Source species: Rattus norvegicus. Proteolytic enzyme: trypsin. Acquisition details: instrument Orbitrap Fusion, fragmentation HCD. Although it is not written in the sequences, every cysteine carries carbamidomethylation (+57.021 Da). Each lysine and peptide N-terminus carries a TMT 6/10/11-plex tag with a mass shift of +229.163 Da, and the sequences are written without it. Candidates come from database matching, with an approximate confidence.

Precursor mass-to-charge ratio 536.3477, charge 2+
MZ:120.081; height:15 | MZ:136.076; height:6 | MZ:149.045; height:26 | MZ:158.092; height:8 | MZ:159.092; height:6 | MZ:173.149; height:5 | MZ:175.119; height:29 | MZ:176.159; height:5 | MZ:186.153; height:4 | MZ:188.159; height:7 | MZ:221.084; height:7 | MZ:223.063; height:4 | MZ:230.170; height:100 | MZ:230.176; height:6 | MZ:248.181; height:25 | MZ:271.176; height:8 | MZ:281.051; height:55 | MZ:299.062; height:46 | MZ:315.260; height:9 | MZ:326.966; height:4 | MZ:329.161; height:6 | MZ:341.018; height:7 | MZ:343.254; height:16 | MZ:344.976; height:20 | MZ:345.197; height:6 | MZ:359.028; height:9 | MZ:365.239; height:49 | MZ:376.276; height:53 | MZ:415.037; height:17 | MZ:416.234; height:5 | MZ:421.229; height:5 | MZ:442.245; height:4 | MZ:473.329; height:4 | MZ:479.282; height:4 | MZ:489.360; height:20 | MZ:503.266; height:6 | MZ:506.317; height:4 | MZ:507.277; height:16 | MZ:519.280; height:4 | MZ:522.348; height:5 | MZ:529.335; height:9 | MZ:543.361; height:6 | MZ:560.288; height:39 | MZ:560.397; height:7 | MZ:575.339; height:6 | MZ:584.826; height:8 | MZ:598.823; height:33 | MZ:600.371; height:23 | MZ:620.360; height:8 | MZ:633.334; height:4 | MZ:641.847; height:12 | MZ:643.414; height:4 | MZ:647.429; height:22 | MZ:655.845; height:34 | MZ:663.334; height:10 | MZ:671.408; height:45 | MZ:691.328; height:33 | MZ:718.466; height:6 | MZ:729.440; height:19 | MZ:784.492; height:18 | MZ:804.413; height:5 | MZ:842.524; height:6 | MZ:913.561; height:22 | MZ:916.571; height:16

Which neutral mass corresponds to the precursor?
Multiplying (m/z − 1.00728) by 2 gives a neutral mass of 1070.681 Da.

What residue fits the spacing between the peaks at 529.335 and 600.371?
The gap is 71.036, which matches alanine (A), residue mass 71.037.

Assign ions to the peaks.
158.092 is y(1)-NH3+ | 159.092 is Imm-W | 175.119 is y(1)+ | 230.170 is cleaved tag | 271.176 is y(2)-NH3+ | 315.260 is a(1)+ | 343.254 is b(1)+ | 529.335 is b(2)+ | 543.361 is y(5)+ | 600.371 is b(3)+ | 643.414 is a(4)+ | 671.408 is b(4)+ | 729.440 is y(6)+ | 784.492 is b(5)+

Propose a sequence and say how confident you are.
- LWAALLR 0.99